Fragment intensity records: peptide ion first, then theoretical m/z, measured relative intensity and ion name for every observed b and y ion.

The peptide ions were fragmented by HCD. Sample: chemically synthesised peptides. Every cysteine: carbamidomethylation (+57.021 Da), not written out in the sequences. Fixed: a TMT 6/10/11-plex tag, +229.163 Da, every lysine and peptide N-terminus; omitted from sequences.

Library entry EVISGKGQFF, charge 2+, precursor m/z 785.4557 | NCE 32
* 629.382 -> 100 <b8 2+>
* 702.916 -> 75 <b9 2+>
* 359.213 -> 62 <b1>
* 458.281 -> 60 <b2>
* 999.546 -> 49 <y7>
* 571.365 -> 46 <b3>
* 1112.630 -> 36 <y8>
* 1211.699 -> 30 <y9>
* 536.842 -> 29 <b6 2+>
* 912.514 -> 26 <y6>
* 658.397 -> 23 <b4>
* 565.353 -> 18 <b7 2+>
* 855.493 -> 6 <y5>
* 715.419 -> 5 <b5>
* 313.155 -> 3 <y2>
* 1072.677 -> 3 <b6>
* 1129.698 -> 2 <b7>
* 166.086 -> 1 <y1>
* 606.353 -> 1 <y9 2+>

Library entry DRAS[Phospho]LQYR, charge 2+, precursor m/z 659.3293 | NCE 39
* 175.119 -> 100 <y1>
* 345.197 -> 37 <b1>
* 579.325 -> 30 <y4>
* 338.182 -> 24 <y2>
* 501.298 -> 15 <b2>
* 466.241 -> 9 <y3>
* 490.742 -> 5 <b6 2+>

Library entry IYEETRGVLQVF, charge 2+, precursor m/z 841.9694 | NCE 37
* 709.896 -> 100 <b10 2+>
* 343.254 -> 50 <b1>
* 1340.684 -> 50 <y11>
* 919.536 -> 38 <y8>
* 764.403 -> 33 <b4>
* 759.430 -> 29 <b11 2+>
* 635.360 -> 24 <b3>
* 645.866 -> 21 <b9 2+>
* 506.318 -> 19 <b2>
* 1177.621 -> 17 <y10>
* 166.086 -> 14 <y1>
* 511.279 -> 14 <b6 2+>
* 1048.579 -> 14 <y9>
* 589.324 -> 12 <b8 2+>
* 865.450 -> 12 <b5>
* 265.155 -> 7 <y2>
* 539.790 -> 7 <b7 2+>
* 1290.725 -> 5 <b9>
* 1418.784 -> 5 <b10>
* 1021.552 -> 2 <b6>